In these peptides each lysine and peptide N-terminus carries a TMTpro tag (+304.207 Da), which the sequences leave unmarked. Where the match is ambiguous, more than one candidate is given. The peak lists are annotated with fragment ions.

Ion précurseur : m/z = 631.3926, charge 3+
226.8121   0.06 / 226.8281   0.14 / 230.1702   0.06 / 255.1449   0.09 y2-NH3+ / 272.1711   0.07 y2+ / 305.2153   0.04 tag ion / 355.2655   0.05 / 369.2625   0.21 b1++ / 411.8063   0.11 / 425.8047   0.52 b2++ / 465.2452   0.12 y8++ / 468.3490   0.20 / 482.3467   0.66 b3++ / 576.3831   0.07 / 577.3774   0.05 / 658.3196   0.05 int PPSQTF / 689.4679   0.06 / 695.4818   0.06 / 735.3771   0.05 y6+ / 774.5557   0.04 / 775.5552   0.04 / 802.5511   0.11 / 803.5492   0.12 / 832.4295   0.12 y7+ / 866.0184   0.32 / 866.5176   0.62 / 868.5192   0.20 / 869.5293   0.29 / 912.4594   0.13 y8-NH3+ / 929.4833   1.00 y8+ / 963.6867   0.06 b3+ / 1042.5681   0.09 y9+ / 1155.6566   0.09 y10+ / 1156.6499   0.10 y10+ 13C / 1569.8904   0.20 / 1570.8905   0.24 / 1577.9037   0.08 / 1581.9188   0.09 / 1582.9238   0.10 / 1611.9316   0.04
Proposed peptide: KLIPPSQTFPR - 99%
Share of listed intensity explained: 50%
Bonds covered: 6 of 10

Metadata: Digestion protease: trypsin. Which instrument? Orbitrap Fusion Lumos.